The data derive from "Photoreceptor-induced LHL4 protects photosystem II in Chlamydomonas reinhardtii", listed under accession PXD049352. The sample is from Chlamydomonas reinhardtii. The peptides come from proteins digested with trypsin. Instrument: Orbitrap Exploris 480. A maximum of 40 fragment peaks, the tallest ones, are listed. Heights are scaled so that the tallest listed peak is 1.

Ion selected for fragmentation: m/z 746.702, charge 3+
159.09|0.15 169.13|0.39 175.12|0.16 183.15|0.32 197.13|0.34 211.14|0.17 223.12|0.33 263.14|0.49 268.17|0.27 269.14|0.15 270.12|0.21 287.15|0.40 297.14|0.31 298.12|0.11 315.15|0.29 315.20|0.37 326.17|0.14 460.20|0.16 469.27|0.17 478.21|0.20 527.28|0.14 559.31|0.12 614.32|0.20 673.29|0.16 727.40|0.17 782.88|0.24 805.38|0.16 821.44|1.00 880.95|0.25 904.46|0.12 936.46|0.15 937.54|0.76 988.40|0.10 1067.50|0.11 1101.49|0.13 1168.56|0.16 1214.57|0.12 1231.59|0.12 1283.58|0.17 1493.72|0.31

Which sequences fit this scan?
QWYPVAPLDTMDPARPHPF (almost certain, 99%)

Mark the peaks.
y7 at 821.44 | y2 at 263.14 | a2 at 287.15 | PV-CO internal at 169.13 | PV internal at 197.13 | PL-CO internal at 183.15 | b2-H2O at 297.14 | y13 at 1493.72 | b2 at 315.15 | PVA internal at 268.17 | y16^2 at 880.95 | y14^2 at 782.88 | b3 at 478.21 | PL internal at 211.14 | y11 at 1283.58 | y10 at 1168.56 | PLDTMD internal at 673.29 | b3-H2O at 460.20 | y8 at 936.46 | imm. W at 159.09 | PLD internal at 326.17 | PARPH internal at 559.31 | b2-NH3 at 298.12 | y9 at 1067.50

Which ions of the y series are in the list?
y2, y7, y8, y9, y10, y11, y13, y14 and y16.

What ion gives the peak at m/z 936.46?
Ion: y8. m/z: 936.46. Corresponds to the last 8 residues (DPARPHPF), charge 1+.